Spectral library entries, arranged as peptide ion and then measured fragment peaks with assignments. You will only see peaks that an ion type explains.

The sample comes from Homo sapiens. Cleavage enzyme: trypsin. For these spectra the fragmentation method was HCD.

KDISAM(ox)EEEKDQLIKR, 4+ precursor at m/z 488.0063
175.119	999	y1+
226.119	197	b2-H2O+
227.102	192	b2-NH3+
244.130	264	b2+
303.214	604	y2+
320.713	462	y5-NH3++
329.223	76	y5++
357.215	121	b3+
416.299	608	y3+
426.236	69	b4-H2O+
450.789	68	y7++
497.275	142	b5-H2O+
498.259	146	b5-NH3+
506.305	288	y8-H2O++
515.283	675	b5+
529.383	305	y4+
570.823	374	y9-H2O++
579.832	73	y9++
635.343	221	y10-H2O++
635.843	231	y10-NH3++
640.414	165	y5-NH3+
644.351	235	y10++
657.439	381	y5+
764.902	275	y13-CH4SO++
765.406	363	y13-CH4SO++ M+1
772.470	369	y6+
796.899	154	y13++
797.397	193	y13++ M+1
900.560	63	y7+
1029.609	121	y8+
Reliability: 99%